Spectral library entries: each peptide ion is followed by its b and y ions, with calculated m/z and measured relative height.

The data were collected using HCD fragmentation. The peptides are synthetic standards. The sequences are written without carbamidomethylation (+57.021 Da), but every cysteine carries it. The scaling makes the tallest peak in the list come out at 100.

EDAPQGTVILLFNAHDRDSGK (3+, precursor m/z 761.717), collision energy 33
147.113   18 "y(1)"
204.134   5 "y(2)"
245.077   66 "b(2)"
291.166   19 "y(3)"
316.114   10 "b(3)"
562.294   24 "y(5)"
573.768   8 "y(10)++"
630.310   20 "y(11)++"
677.321   18 "y(6)"
686.852   29 "y(12)++"
743.394   36 "y(13)++"
792.928   35 "y(14)++"
814.380   19 "y(7)"
843.452   10 "y(15)++"
871.963   100 "y(16)++"
885.417   18 "y(8)"
935.992   32 "y(17)++"
984.518   57 "y(18)++"
999.460   39 "y(9)"
1146.529   46 "y(10)"
1259.613   35 "y(11)"
1372.697   27 "y(12)"
1485.781   15 "y(13)"

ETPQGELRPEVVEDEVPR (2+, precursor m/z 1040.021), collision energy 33
175.119   13 "y(1)"
272.172   31 "y(2)"
371.240   38 "y(3)"
500.283   100 "y(4)"
615.310   19 "y(5)"
719.388   38 "y(12)++"
911.458   15 "b(8)"
924.976   16 "y(16)++"
942.489   13 "y(8)"
975.500   67 "y(17)++"
1137.553   8 "b(10)"
1168.584   46 "y(10)"
1464.733   5 "b(13)"
1579.760   28 "b(14)"

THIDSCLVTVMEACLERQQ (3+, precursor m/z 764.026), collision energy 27
431.236   98 "y(3)"
514.247   55 "b(9)++"
560.279   70 "y(4)"
563.782   17 "b(10)++"
629.302   17 "b(11)++"
673.363   60 "y(5)"
827.372   25 "b(7)"
833.393   100 "y(6)"
904.431   62 "y(7)"
926.440   75 "b(8)"
1008.471   78 "b(17)++"
1027.488   27 "b(9)"
1033.473   51 "y(8)"
1072.500   58 "b(18)++"
1126.556   55 "b(10)"
1164.514   66 "y(9)"

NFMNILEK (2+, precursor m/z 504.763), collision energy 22
147.113   7 "y(1)"
262.119   34 "b(2)"
276.155   10 "y(2)"
374.207   2 "y(6)++"
389.239   10 "y(3)"
393.159   9 "b(3)"
447.741   15 "y(7)++"
502.324   3 "y(4)"
507.202   2 "b(4)"
616.366   27 "y(5)"
620.286   3 "b(5)"
733.370   6 "b(6)"
747.407   100 "y(6)"
894.475   7 "y(7)"

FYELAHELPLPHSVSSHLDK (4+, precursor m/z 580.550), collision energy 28
147.113   9 "y(1)"
262.140   5 "y(2)"
311.139   12 "b(2)"
381.184   3 "b(6)++"
445.706   4 "b(7)++"
502.248   3 "b(8)++"
512.283   3 "y(4)"
545.284   3 "b(14)+++"
553.266   5 "b(4)"
553.783   20 "y(10)++"
565.965   9 "y(15)+++"
574.295   16 "b(15)+++"
589.644   7 "y(16)+++"
627.339   14 "y(17)+++"
658.852   20 "y(12)++"
670.353   100 "y(18)+++"
686.347   7 "y(6)"
724.372   63 "b(12)++"
724.708   64 "y(19)+++"
725.029   78 "b(19)+++"
761.362   5 "b(6)"
779.915   5 "y(14)++"
785.415   7 "y(7)"
848.444   5 "y(15)++"
872.447   11 "y(8)"

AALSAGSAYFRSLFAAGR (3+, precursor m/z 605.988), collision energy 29
143.081   9 "b(2)"
175.119   2 "y(1)"
256.166   7 "b(3)"
343.198   4 "b(4)"
374.215   1 "y(4)"
414.235   1 "b(5)"
439.254   1 "y(8)++"
512.788   1 "y(9)++"
521.283   3 "y(5)"
558.288   1 "b(7)"
594.320   5 "y(10)++"
629.838   6 "y(11)++"
634.367   1 "y(6)"
673.354   9 "y(12)++"
701.865   54 "y(13)++"
721.399   1 "y(7)"
737.383   47 "y(14)++"
780.900   100 "y(15)++"
837.442   24 "y(16)++"
872.960   2 "y(17)++"

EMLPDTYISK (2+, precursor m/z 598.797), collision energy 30
147.113   6 "y(1)"
234.145   8 "y(2)"
261.090   43 "b(2)"
347.229   5 "y(3)"
374.174   4 "b(3)"
412.213   65 "y(7)++"
468.755   8 "y(8)++"
510.292   4 "y(4)"
611.340   12 "y(5)"
726.367   12 "y(6)"
823.420   100 "y(7)"
936.504   17 "y(8)"

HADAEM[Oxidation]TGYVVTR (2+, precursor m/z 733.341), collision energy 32
175.119   14 "y(1)"
209.103   100 "b(2)"
276.167   7 "y(2)"
324.130   27 "b(3)"
375.235   6 "y(3)"
395.167   16 "b(4)"
471.739   2 "y(8)++"
474.303   3 "y(4)"
524.210   18 "b(5)"
637.367   3 "y(5)"
671.245   4 "b(6)"
694.388   19 "y(6)"
795.436   22 "y(7)"
942.471   11 "y(8)"
992.378   4 "b(9)"
1071.514   9 "y(9)"
1091.446   4 "b(10)"
1142.551   15 "y(10)"
1257.578   33 "y(11)"
1328.615   21 "y(12)"